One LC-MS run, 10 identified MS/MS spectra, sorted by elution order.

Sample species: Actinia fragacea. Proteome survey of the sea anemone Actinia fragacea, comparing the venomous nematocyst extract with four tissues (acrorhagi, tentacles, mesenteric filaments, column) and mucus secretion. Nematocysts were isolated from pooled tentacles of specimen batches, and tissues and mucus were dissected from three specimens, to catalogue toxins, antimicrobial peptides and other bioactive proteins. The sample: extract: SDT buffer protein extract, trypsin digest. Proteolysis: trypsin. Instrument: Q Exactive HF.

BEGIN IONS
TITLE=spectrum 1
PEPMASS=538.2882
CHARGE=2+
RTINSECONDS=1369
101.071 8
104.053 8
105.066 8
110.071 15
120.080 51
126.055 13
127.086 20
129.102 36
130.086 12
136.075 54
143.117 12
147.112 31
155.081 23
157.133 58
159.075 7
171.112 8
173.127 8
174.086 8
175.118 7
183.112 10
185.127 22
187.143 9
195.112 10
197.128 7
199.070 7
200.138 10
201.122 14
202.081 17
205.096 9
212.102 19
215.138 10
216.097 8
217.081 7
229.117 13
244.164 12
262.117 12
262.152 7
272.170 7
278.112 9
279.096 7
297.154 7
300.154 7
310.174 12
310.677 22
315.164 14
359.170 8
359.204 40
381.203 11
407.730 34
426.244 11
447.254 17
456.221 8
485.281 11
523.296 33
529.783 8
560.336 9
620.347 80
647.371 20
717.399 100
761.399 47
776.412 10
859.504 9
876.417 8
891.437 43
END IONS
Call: ALDESITQAK
ID confidence: 99%
Alternatives: none found
Intensity explained: 25% | Bond coverage: 6 of 9 | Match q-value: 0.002 | Protein: Uncharacterized protein LOC116289999 (LOC116289999, A0A6P8HJQ9) | Residues whose order the peaks leave open: A1-L2, T7-A9
Marked peaks: 147.112 -> y1, 447.254 -> y4, 560.336 -> y5, 647.371 -> y6, 776.412 -> y7, 891.437 -> y8, 185.127 -> b2, 300.154 -> b3, 129.102 -> y1-H2O, 130.086 -> y1-NH3, 200.138 -> y2-H2O, 201.122 -> y2-NH3, 157.133 -> a2, 101.071 -> imm. Q

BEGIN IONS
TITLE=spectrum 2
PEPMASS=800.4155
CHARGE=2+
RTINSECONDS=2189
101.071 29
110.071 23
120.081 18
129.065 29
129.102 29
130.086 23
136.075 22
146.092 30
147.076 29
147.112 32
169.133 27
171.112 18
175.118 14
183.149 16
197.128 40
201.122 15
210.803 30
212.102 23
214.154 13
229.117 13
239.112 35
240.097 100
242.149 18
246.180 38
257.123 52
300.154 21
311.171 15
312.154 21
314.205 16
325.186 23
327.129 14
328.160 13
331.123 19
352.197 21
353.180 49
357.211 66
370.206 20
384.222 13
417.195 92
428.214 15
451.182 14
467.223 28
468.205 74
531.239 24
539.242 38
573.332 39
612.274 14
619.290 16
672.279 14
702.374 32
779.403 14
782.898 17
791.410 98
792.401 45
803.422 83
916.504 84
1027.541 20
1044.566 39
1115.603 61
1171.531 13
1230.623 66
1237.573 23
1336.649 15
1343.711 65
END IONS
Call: QQLDAQLTENNVVK
ID confidence: 90%
Alternatives: none found
Intensity explained: 64% | Bond coverage: 10 of 13 | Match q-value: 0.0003 | Protein: Prefoldin subunit 6-like (LOC116308233, A0A6P8J478) | Residues whose order the peaks leave open: N10-V12
Marked peaks: 147.112 -> y1, 246.180 -> y2, 573.332 -> y5, 702.374 -> y6, 803.422 -> y7, 916.504 -> y8, 1044.566 -> y9, 1115.603 -> y10, 1230.623 -> y11, 1343.711 -> y12, 257.123 -> b2, 370.206 -> b3, 129.102 -> y1-H2O, 130.086 -> y1-NH3, 1027.541 -> y9-NH3, 239.112 -> b2-H2O, 240.097 -> b2-NH3, 352.197 -> b3-H2O, 353.180 -> b3-NH3, 467.223 -> b4-H2O, 468.205 -> b4-NH3, 539.242 -> b5-NH3, 779.403 -> b7-H2O, 1237.573 -> b11-H2O, 1336.649 -> b12-H2O, 101.071 -> a1, 791.410 -> parent-H2O++, 201.122 -> internal-LD-CO, 214.154 -> internal-QL-CO, 229.117 -> internal-LD, 242.149 -> internal-QL, 300.154 -> internal-LDA, 328.160 -> internal-NNV, 428.214 -> internal-QLDA

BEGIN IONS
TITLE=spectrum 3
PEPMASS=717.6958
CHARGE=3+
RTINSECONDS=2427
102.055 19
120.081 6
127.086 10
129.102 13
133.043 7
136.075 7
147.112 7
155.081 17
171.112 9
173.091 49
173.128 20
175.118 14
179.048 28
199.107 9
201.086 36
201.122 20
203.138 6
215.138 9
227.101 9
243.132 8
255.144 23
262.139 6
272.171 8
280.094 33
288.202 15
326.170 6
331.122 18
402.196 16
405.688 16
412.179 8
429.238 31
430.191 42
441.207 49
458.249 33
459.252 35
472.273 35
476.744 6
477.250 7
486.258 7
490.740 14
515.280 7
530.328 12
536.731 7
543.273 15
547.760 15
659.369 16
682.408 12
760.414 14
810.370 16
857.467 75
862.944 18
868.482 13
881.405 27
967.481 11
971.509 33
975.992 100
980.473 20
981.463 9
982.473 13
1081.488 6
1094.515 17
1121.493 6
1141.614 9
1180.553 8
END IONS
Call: AEPESRPQDAVNPTELELR
ID confidence: 99%
Alternatives: none found
Intensity explained: 45% | Bond coverage: 11 of 18 | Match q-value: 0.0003 | Protein: Tight junction protein ZO-1-like isoform X1 (LOC116307187, A0A6P8J083) | Residues whose order the peaks leave open: A1-E2, P3-E4, S5-D9, L16-E17
Marked peaks: 175.118 -> y1, 288.202 -> y2, 530.328 -> y4, 659.369 -> y5, 760.414 -> y6, 857.467 -> y7, 429.238 -> y7++, 971.509 -> y8, 486.258 -> y8++, 1141.614 -> y10, 862.944 -> y15++, 975.992 -> y17++, 201.086 -> b2, 1081.488 -> b10, 1180.553 -> b11, 477.250 -> y8-H2O++, 967.481 -> y17-NH3++, 173.091 -> a2, 171.112 -> internal-AV, 199.107 -> internal-PT, 215.138 -> internal-EL-CO, 227.101 -> internal-EP, 243.132 -> internal-EL, 412.179 -> internal-PQDA, 102.055 -> imm. E

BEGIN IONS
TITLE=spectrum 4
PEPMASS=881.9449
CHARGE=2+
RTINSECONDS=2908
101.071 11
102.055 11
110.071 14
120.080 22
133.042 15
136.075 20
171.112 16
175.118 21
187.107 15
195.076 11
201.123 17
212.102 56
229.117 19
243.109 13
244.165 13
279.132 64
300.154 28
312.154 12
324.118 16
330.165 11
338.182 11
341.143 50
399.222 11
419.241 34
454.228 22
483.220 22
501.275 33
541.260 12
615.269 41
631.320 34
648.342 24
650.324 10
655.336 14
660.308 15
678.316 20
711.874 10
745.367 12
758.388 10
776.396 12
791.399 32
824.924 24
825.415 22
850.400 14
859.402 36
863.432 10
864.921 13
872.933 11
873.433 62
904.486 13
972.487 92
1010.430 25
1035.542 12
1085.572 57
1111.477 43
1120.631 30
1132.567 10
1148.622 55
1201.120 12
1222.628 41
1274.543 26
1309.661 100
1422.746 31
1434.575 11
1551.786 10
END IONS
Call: NPEISHILNNPDLMR
ID confidence: 99%
Alternatives: none found
Intensity explained: 60% | Bond coverage: 12 of 14 | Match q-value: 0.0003 | Protein: Ubiquilin (LOC116300096, A0A6P8IDY6) | Residues whose order the peaks leave open: P11-D12, L13-M14
Marked peaks: 175.118 -> y1, 419.241 -> y3, 631.320 -> y5, 745.367 -> y6, 859.402 -> y7, 972.487 -> y8, 1085.572 -> y9, 1222.628 -> y10, 1309.661 -> y11, 655.336 -> y11++, 1422.746 -> y12, 711.874 -> y12++, 1551.786 -> y13, 776.396 -> y13++, 824.924 -> y14++, 212.102 -> b2, 341.143 -> b3, 454.228 -> b4, 541.260 -> b5, 678.316 -> b6, 791.399 -> b7, 904.486 -> b8, 1132.567 -> b10, 195.076 -> b2-NH3, 324.118 -> b3-NH3, 660.308 -> b6-H2O, 650.324 -> a6, 872.933 -> parent-H2O++, 873.433 -> parent-NH3++, 201.123 -> internal-IS, 229.117 -> internal-DL, 312.154 -> internal-EIS-H2O, 330.165 -> internal-EIS, 338.182 -> internal-ISH, 102.055 -> imm. E, 110.071 -> imm. H

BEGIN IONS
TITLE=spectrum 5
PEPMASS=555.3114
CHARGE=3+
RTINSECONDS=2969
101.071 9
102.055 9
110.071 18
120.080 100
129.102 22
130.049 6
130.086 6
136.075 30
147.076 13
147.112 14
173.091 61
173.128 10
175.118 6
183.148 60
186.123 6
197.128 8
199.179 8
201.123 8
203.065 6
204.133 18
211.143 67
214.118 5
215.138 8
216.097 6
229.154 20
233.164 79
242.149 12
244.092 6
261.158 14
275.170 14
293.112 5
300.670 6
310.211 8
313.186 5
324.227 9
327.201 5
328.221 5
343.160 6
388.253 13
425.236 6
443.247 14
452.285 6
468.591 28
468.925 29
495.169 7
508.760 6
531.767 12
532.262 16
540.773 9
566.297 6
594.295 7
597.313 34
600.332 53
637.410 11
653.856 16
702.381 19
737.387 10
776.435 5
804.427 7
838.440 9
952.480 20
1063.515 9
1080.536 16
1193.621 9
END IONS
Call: LFPLIQNTHPDLAGK
ID confidence: 99%
Alternatives: none found
Intensity explained: 71% | Bond coverage: 12 of 14 | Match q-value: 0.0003 | Protein: Polyadenylate-binding protein (LOC116287372, A0A6P8H2S9) | Residues whose order the peaks leave open: L1-F2, P10-D11
Marked peaks: 147.112 -> y1, 204.133 -> y2, 275.170 -> y3, 388.253 -> y4, 600.332 -> y6, 300.670 -> y6++, 737.387 -> y7, 838.440 -> y8, 952.480 -> y9, 1080.536 -> y10, 540.773 -> y10++, 1193.621 -> y11, 597.313 -> y11++, 653.856 -> y12++, 702.381 -> y13++, 468.591 -> y13+++, 261.158 -> b2, 129.102 -> y1-H2O, 130.086 -> y1-NH3, 186.123 -> y2-H2O, 1063.515 -> y10-NH3, 531.767 -> y10-H2O++, 532.262 -> y10-NH3++, 233.164 -> a2, 183.148 -> internal-PL-CO, 211.143 -> internal-PL, 216.097 -> internal-NT, 242.149 -> internal-IQ, 324.227 -> internal-PLI, 452.285 -> internal-PLIQ, 101.071 -> imm. Q, 110.071 -> imm. H, 120.080 -> imm. F, 468.925 -> y13+++ isotope

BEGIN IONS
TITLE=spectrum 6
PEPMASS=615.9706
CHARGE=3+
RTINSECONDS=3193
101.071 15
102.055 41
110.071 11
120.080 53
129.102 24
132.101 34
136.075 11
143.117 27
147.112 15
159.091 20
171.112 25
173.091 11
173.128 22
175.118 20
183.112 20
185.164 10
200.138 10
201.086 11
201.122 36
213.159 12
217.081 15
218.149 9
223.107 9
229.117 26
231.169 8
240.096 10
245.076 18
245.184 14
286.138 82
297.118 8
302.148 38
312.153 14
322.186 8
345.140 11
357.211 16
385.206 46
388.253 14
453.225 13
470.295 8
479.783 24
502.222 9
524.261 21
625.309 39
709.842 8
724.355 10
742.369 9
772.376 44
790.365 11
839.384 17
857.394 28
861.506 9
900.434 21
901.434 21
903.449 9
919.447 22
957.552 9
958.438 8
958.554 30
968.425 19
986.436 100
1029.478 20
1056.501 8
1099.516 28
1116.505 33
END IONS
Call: EANIVETWIDEKENR
ID confidence: 90%
Alternatives: none found
Intensity explained: 10% | Bond coverage: 5 of 14 | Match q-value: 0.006 | Protein: Spectrin beta chain (LOC116290061, A0A6P8HCV3) | Residues whose order the peaks leave open: E1-A2, N3-I4, V5-W8, D10-N14
Marked peaks: 175.118 -> y1, 790.365 -> y6, 903.449 -> y7, 709.842 -> y11++, 201.086 -> b2, 297.118 -> b3-H2O, 102.055 -> a1, 173.091 -> a2, 159.091 -> imm. W

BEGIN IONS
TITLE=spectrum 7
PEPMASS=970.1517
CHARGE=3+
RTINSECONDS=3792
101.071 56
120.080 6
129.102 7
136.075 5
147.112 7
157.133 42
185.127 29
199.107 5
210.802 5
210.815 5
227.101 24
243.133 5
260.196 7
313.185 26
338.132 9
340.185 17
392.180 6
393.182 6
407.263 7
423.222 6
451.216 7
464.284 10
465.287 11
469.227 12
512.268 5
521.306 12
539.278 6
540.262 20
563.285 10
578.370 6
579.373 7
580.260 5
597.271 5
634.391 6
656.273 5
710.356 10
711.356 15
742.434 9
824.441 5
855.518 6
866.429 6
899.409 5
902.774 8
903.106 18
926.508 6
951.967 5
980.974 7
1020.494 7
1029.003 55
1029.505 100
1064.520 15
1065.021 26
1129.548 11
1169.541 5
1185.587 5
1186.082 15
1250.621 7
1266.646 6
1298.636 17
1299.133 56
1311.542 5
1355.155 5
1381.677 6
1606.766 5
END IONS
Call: AIQPELEAPGPVTSHDC(cam)STNGLINFIK
ID confidence: 99%
Alternatives: none found
Intensity explained: 59% | Bond coverage: 13 of 26 | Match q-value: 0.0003 | Protein: Glucose-6-phosphate isomerase (LOC116289815, A0A6P8HIW4) | Residues whose order the peaks leave open: A1-I2, P4-E5, L6-E7, P9-G10, P11-H15, C17-L22
Marked peaks: 147.112 -> y1, 260.196 -> y2, 407.263 -> y3, 521.306 -> y4, 634.391 -> y5, 1266.646 -> y11, 1381.677 -> y12, 951.967 -> y17++, 1029.003 -> y19++, 1064.520 -> y20++, 1185.587 -> y22++, 1298.636 -> y24++, 185.127 -> b2, 313.185 -> b3, 539.278 -> b5, 129.102 -> y1-H2O, 1020.494 -> y19-NH3++, 157.133 -> a2, 340.185 -> internal-PEL, 469.227 -> internal-PELE, 540.262 -> internal-PELEA, 101.071 -> imm. Q, 120.080 -> imm. F, 1029.505 -> y19++ isotope, 1065.021 -> y20++ isotope

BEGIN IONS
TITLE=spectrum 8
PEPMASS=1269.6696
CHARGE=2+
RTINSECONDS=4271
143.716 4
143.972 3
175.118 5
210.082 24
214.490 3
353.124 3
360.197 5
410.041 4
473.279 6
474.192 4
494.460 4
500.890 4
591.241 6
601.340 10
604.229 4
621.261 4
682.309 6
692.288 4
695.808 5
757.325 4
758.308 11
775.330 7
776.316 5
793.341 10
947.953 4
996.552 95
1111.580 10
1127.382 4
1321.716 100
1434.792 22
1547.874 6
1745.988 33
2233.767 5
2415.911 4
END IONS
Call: TAFSSNGQPTIIPLDPNAIQLGQR
ID confidence: 90%
Alternatives: none found
Intensity explained: 75% | Bond coverage: 10 of 23 | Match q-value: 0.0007 | Protein: Metalloendopeptidase (LOC116293897, A0A6P8HLH9) | Residues whose order the peaks leave open: T1-Q8, P9-T10, P13-L14, P16-I19, G22-Q23
Marked peaks: 175.118 -> y1, 360.197 -> y3, 473.279 -> y4, 601.340 -> y5, 996.552 -> y9, 1111.580 -> y10, 1321.716 -> y12, 1434.792 -> y13, 1547.874 -> y14, 1745.988 -> y16, 793.341 -> b8, 591.241 -> b6-NH3, 775.330 -> b8-H2O, 776.316 -> b8-NH3

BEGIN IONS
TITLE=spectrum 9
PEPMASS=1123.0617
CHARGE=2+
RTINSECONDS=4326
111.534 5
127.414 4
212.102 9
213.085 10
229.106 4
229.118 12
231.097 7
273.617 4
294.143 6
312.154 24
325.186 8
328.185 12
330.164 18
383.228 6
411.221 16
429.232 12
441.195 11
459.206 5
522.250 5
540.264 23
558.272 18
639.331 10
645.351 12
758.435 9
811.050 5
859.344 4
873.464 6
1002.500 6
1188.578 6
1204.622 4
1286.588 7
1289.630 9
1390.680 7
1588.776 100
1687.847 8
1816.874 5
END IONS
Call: ETVVEVPTTTWEDIGGLDGVK
ID confidence: 99%
Alternatives: none found
Intensity explained: 79% | Bond coverage: 12 of 20 | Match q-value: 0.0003 | Protein: vesicle-fusing ATPase (LOC116302752, A0A6P8IMB3) | Residues whose order the peaks leave open: E1-T2, P7-T8, G15-K21
Marked peaks: 645.351 -> y7, 758.435 -> y8, 873.464 -> y9, 1002.500 -> y10, 1188.578 -> y11, 1289.630 -> y12, 1390.680 -> y13, 1588.776 -> y15, 1687.847 -> y16, 1816.874 -> y17, 231.097 -> b2, 330.164 -> b3, 429.232 -> b4, 558.272 -> b5, 213.085 -> b2-H2O, 312.154 -> b3-H2O, 411.221 -> b4-H2O, 540.264 -> b5-H2O, 639.331 -> b6-H2O, 229.118 -> internal-VE, 328.185 -> internal-VVE

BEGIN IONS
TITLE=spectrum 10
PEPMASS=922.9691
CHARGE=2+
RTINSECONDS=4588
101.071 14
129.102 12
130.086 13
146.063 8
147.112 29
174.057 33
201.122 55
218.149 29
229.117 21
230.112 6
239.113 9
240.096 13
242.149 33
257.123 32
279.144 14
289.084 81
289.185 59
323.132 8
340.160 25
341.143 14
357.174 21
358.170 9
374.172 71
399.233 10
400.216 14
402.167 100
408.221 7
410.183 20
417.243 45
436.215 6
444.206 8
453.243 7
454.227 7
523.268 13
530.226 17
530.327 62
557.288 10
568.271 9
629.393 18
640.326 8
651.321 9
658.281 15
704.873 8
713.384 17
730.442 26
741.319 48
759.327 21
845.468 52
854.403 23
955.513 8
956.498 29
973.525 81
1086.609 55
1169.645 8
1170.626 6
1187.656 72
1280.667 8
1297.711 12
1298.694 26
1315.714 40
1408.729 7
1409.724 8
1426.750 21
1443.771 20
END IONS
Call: (ac)-MDIQQTIQDTVLQAAK
ID confidence: 90%
Alternatives: none found
Intensity explained: 88% | Bond coverage: 15 of 15 | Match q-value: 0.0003 | Protein: Thioredoxin domain-containing protein 9 (LOC116304353, A0A6P8ISI7) | Residues whose order the peaks leave open: none
Marked peaks: 147.112 -> y1, 218.149 -> y2, 289.185 -> y3, 417.243 -> y4, 530.327 -> y5, 629.393 -> y6, 730.442 -> y7, 845.468 -> y8, 973.525 -> y9, 1086.609 -> y10, 1187.656 -> y11, 1315.714 -> y12, 1443.771 -> y13, 174.057 -> b1, 289.084 -> b2, 402.167 -> b3, 530.226 -> b4, 658.281 -> b5, 759.327 -> b6, 129.102 -> y1-H2O, 130.086 -> y1-NH3, 201.122 -> y2-NH3, 399.233 -> y4-H2O, 400.216 -> y4-NH3, 955.513 -> y9-H2O, 956.498 -> y9-NH3, 1169.645 -> y11-H2O, 1170.626 -> y11-NH3, 1297.711 -> y12-H2O, 1298.694 -> y12-NH3, 1426.750 -> y13-NH3, 713.384 -> y13-H2O++, 741.319 -> b6-H2O, 854.403 -> b7-H2O, 146.063 -> a1, 374.172 -> a3, 229.117 -> internal-DI, 230.112 -> internal-QT, 242.149 -> internal-IQ, 257.123 -> internal-QQ, 340.160 -> internal-QQT-H2O, 357.174 -> internal-DIQ, 358.170 -> internal-QQT, 444.206 -> internal-QDTV, 101.071 -> imm. Q